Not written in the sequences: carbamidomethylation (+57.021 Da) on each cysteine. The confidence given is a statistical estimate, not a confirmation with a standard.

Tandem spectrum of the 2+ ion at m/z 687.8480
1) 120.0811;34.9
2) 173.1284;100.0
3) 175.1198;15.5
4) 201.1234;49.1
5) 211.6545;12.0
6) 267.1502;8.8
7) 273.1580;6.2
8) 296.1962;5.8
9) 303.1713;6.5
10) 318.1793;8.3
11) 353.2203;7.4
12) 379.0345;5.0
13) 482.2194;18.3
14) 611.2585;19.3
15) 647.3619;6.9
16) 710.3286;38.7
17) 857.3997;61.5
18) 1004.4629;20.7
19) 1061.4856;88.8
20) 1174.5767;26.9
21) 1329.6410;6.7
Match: SIIGFFVECFR 0.99
Chemical formula: C65H95N15O16S; Theoretical neutral mass: 1373.6802 Da; Intensity explained: 92%; Observed mass: 1373.681 Da
Fragment assignments: {"173.1284": "a2", "1061.4856": "y8", "857.3997": "y6", "201.1234": "b2", "710.3286": "y5", "120.0811": "Imm-F", "1174.5767": "y9", "1004.4629": "y7", "611.2585": "y4", "482.2194": "y3", "175.1198": "y1", "318.1793": "int. IGF", "353.2203": "b4-18", "647.3619": "b6-18", "296.1962": "b3-18"}

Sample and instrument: Species in the dataset: Mus musculus and Rattus norvegicus. Brain or neuron membrane fractions solubilized in CL-91, affinity-purified, run briefly on SDS-PAGE, lanes cut in two sections, in-gel trypsin digest; nanoLC C18, acetic acid/acetonitrile gradient, Orbitrap Elite (CID top10) or Q Exactive HF-X (HCD top25), positive mode. The digestion used trypsin.